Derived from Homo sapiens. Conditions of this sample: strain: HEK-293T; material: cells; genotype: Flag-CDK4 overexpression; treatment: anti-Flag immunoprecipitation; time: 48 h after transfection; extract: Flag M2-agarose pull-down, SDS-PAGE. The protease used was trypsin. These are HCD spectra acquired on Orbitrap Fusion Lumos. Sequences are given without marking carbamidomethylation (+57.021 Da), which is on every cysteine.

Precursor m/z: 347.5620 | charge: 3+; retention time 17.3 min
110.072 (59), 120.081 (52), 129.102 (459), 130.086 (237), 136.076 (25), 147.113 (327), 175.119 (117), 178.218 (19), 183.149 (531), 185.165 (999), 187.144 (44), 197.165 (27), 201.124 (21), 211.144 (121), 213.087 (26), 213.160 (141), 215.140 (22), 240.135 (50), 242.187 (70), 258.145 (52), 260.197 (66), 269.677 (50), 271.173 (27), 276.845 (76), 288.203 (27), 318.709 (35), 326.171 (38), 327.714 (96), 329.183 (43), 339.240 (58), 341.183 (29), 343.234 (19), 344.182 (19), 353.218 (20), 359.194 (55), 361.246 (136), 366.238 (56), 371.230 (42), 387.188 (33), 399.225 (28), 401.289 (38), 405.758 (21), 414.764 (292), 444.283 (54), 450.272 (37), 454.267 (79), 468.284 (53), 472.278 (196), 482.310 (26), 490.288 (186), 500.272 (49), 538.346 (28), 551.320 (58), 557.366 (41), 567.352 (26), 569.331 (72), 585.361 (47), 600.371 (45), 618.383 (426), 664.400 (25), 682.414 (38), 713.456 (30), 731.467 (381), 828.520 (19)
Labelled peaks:
147.11,y1
260.20,y2
361.25,y3
490.29,y4
618.38,y5
731.47,y6
366.24,y6++
828.52,y7
414.76,y7++
276.85,y7+++
213.16,b2
129.10,y1-H2O
130.09,y1-NH3
242.19,y2-H2O
343.23,y3-H2O
472.28,y4-H2O
600.37,y5-H2O
713.46,y6-H2O
405.76,y7-H2O++
185.17,a2
183.15,PL-CO internal
187.14,TI-CO internal
211.14,PL internal
215.14,TI internal
240.14,KE-H2O internal
258.15,KE internal
326.17,ETI-H2O internal
339.24,PLK internal
341.18,KET-H2O internal
344.18,ETI internal
353.22,LKE-H2O internal
359.19,KET internal
371.23,LKE internal
468.28,PLKE internal
569.33,PLKET internal
682.41,PLKETI internal
Best hit: LVPLKETIK 0.99
Mods: none; Formula: C49H89N11O13; Backbone bonds with an ion: 7 of 8; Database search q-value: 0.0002; From protein: ATP synthase F(1) complex subunit beta, mitochondrial (ATP5F1B, P06576); Location: 481-489; Observed mass: 1039.664 Da; Order not fixed by the main ion series: L1-V2